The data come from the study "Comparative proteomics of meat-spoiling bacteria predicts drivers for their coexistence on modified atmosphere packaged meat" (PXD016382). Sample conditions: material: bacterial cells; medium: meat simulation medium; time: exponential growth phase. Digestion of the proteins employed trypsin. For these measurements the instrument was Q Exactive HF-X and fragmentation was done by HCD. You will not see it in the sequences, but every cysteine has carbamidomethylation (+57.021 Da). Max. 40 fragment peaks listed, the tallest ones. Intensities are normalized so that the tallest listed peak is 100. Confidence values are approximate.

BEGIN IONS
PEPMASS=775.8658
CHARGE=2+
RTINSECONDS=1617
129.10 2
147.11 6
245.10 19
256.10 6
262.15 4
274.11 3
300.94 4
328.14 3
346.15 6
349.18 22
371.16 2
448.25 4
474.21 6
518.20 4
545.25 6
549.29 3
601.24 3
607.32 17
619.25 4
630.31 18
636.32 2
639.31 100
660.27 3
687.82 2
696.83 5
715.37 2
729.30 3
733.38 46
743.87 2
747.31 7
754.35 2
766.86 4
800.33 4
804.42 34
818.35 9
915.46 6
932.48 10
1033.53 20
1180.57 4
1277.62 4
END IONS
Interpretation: ASDPM[+15.9949]TQAPSTVSDK (0.99)
Elemental formula: C62H103N17O27S | Cleavages seen: 12 of 14 | From protein: Aspartate--tRNA ligase (aspS, A0A1D2K775) | Taxon: Brochothrix thermosphacta | Measured neutral mass: 1549.717 Da
Fragment ions:
y1-H2O	129.10
y1	147.11
internal PM[+15.9949]	245.10
b3-H2O	256.10
y2	262.15
b3	274.11
internal PM[+15.9949]T-H2O	328.14
internal PM[+15.9949]T	346.15
y3	349.18
b4	371.16
y4	448.25
internal PM[+15.9949]TQ	474.21
b5	518.20
internal PM[+15.9949]TQA	545.25
y5	549.29
b6-H2O	601.24
y12-CH4SO²⁺	607.32
b6	619.25
y12-H2O²⁺	630.31
y12²⁺	639.31
y13-H2O²⁺	687.82
y13²⁺	696.83
y7-H2O	715.37
b7-H2O	729.30
y7	733.38
prec-CH4SO²⁺	743.87
b7	747.31
b8-CH4SO	754.35
prec-H2O²⁺	766.86
b8-H2O	800.33
y8	804.42
b8	818.35
y9-NH3	915.46
y9	932.48
y10	1033.53
y11	1180.57
y12	1277.62